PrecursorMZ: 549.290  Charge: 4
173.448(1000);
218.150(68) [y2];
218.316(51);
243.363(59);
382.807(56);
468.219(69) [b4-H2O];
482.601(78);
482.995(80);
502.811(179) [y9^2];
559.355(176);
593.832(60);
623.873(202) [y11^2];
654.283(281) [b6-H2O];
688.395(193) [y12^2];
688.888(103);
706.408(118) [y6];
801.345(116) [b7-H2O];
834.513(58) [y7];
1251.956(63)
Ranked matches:
1. EAREEGFEELAVKFELVAK 0.90
Modified residues: none
Bonds covered: 6 of 18
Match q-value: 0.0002
Order not fixed by the main ion series: E1-F7, E9-L10, A11-V12, F14-V17, A18-K19

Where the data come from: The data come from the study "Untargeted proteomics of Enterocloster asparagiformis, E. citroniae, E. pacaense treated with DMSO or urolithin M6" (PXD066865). Conditions of this sample: material: cell lysate; treatment: vehicle (DMSO); time: 4 h. The digestion used trypsin. The mass spectrometer was Orbitrap Fusion.